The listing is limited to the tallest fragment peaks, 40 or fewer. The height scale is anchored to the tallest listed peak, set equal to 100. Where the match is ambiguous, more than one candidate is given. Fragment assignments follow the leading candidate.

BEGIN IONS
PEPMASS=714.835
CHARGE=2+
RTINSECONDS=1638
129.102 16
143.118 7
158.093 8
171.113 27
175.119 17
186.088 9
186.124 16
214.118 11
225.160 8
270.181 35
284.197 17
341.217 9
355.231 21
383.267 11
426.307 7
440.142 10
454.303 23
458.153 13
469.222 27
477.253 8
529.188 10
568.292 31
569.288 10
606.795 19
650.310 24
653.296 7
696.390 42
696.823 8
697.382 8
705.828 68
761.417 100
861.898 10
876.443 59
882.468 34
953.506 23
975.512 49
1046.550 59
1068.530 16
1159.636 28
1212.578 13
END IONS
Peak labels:
* 175.12 = y1 +R
* 469.22 = y3 +YM
* 568.29 = y4 +V
* 696.39 = y5 +K
* 882.47 = y6 +W
* 953.51 = y7 +A
* 477.25 = y7²⁺
* 1068.53 = y8 +D
* 1212.58 = y10 +GS
* 606.80 = y10²⁺
* 650.31 = y11²⁺ +S
* 158.09 = y1-NH3
* 569.29 = y9-H2O²⁺
* 458.15 = b5-H2O
* 529.19 = b6-H2O
* 705.83 = parent-H2O²⁺
Sequence: ESGSDAWKVYMR - 99%
Modified residues: none
Molecular formula: C62H93N17O20S
Bond coverage: 9 of 11
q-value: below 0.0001
Order taken from the database: G3-S4, Y10-M11

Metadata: Organisms in this study: Cellulophaga lytica and Pseudosulfitobacter pseudonitzschiae. Protein cleavage by trypsin. The measurements used Orbitrap Exploris 480 as the mass spectrometer and HCD for fragmentation.